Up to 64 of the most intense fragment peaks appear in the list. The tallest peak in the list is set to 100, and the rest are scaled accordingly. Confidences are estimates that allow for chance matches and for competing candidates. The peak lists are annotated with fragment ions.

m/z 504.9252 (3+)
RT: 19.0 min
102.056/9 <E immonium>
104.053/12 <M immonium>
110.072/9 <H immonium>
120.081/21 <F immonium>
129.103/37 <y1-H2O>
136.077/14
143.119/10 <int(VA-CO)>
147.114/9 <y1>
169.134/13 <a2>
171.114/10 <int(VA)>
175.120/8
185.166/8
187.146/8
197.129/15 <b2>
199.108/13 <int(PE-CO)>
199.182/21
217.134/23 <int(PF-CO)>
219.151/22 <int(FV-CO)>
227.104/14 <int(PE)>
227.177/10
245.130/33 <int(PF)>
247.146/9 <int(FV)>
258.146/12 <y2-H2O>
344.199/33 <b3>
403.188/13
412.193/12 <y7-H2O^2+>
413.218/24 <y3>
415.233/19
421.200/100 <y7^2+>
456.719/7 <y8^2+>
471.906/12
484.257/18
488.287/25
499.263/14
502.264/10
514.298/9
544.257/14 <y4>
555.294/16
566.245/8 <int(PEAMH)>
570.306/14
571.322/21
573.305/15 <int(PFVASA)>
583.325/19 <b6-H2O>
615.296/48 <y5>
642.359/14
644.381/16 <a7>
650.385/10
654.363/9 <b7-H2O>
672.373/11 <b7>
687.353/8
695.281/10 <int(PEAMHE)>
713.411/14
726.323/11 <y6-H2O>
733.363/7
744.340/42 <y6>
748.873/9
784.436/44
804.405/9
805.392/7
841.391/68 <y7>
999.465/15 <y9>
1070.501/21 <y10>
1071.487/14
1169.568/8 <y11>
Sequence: VPFVASAPEAMHEK, probability 0.99
Mods: none
Monoisotopic mass: 1511.7442 Da
Backbone bonds with an ion: 11 of 13
Source protein: Carbon monoxide dehydrogenase (DEACI_1305, A0A8S0WZ83)
Neutral mass: 1511.754 Da
Looks chimeric with: RVGADAYAKDAQQGVELAR, charge 4, m/z 505.26; its peaks: y1 175.120, y4 488.287, b5 499.263, b6 570.306, b7 733.363, b8 804.405

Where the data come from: The sample under study is from Acididesulfobacillus acetoxydans. The sample: strain: DSM 29876; material: cells; medium: anoxic basal medium with glycerol and yeast extract; time: mid-exponential phase; treatment: sulfate as electron acceptor (20 mM sulfate). The proteins underwent trypsin digestion. Spectra from Orbitrap Exploris 480, fragmentation method HCD.